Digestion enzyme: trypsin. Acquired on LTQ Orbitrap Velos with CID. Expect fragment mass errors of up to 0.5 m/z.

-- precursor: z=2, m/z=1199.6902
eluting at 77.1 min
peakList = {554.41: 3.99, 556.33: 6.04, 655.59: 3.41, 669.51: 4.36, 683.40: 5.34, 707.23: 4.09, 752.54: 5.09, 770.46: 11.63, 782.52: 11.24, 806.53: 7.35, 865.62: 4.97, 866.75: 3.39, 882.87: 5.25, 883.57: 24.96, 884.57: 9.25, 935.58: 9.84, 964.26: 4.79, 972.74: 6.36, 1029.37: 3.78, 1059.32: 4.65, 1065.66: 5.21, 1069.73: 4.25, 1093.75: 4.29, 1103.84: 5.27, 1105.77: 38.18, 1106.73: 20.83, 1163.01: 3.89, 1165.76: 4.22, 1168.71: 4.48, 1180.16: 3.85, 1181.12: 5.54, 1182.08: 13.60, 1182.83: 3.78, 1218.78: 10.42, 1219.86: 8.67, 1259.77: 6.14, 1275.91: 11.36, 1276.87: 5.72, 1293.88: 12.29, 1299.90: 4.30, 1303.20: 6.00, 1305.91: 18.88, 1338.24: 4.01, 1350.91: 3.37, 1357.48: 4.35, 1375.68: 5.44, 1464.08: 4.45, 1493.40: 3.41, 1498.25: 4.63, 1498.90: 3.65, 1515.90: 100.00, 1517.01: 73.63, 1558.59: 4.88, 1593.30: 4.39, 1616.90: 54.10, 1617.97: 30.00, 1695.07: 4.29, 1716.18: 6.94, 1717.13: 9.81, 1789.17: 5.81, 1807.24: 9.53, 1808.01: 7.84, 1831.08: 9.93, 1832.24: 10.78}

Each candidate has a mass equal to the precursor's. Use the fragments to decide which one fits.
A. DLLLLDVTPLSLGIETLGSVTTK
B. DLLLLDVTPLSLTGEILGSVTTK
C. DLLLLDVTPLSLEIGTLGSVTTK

Choose A, DLLLLDVTPLSLGIETLGSVTTK. The counts of b and y ions that match are 21 for A, 16 for B and 18 for C.

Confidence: firm, 99%
Assigned peaks:
655.59,a(6)+
683.40,b(6)+
782.52,b(7)+
806.53,y(8)+
865.62,b(8)-H2O+
866.75,b(8)-H2O+ 13C
883.57,b(8)+
884.57,b(8)+ 13C
935.58,y(9)+
972.74,y(19)++
1029.37,y(20)++
1065.66,a(10)+
1093.75,b(10)+
1105.77,y(11)+
1106.73,y(11)+ 13C
1218.78,y(12)+
1219.86,y(12)+ 13C
1275.91,b(12)-H2O+
1276.87,b(12)-H2O+ 13C
1293.88,b(12)+
1305.91,y(13)+
1350.91,b(13)+
1464.08,b(14)+
1498.90,y(15)-NH3+
1515.90,y(15)+
1517.01,y(15)+ 13C
1616.90,y(16)+
1617.97,y(16)+ 13C
1716.18,y(17)+
1789.17,b(17)-H2O+
1807.24,b(17)+
1831.08,y(18)+
1832.24,y(18)+ 13C